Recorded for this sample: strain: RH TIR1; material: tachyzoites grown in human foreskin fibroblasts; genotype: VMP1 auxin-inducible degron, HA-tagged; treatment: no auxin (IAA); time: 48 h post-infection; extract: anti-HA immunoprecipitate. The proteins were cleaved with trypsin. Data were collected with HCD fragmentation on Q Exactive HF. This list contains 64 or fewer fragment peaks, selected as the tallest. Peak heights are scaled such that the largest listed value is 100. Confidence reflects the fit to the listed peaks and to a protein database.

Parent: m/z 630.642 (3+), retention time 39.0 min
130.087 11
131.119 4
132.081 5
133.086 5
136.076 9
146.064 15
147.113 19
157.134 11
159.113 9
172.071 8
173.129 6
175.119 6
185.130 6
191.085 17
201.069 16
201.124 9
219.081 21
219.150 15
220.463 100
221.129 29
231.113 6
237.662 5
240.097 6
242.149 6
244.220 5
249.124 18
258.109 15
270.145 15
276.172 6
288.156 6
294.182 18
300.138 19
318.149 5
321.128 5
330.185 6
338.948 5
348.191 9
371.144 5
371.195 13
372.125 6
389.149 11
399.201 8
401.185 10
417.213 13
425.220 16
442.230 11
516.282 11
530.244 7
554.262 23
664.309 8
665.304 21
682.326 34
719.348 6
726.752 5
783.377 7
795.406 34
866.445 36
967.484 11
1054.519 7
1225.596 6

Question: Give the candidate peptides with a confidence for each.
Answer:
- MSVTFVGNSTAIQEMFK: very high

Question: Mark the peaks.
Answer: 130.087 [y1-NH3+] | 147.113 [y1+] | 157.134 [int. AI-CO] | 172.071 [int. GN] | 173.129 [int. VT-CO] | 185.130 [int. AI] | 191.085 [a2+] | 201.069 [b2-H2O+] | 201.124 [int. VT] | 219.081 [b2+] | 221.129 [int. TF-CO] | 231.113 [int. TF-H2O] | 240.097 [int. QE-H2O] | 242.149 [int. IQ] | 249.124 [int. TF] | 258.109 [int. QE] | 270.145 [int. SVT-H2O] | 276.172 [y2-H2O+] | 288.156 [int. SVT] | 294.182 [y2+] | 300.138 [b3-H2O+] | 318.149 [b3+] | 330.185 [int. VTF-H2O] | 348.191 [int. VTF] | 371.195 [int. IQE] | 389.149 [int. QEM] | 401.185 [b4-H2O+] | 425.220 [y3+] | 442.230 [int. AIQE] | 554.262 [y4+] | 664.309 [y5-H2O+] | 665.304 [y5-NH3+] | 682.326 [y5+] | 795.406 [y6+] | 866.445 [y7+] | 967.484 [y8+] | 1054.519 [y9+] | 1225.596 [y11+]

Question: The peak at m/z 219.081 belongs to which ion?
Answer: The identity of the m/z 219.081 peak is b2+: the first 2 residues (MS), charge 1+.

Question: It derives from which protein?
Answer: Tubulin beta chain (P10878), residues 363 to 379.

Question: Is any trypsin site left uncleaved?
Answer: Missed sites: 0.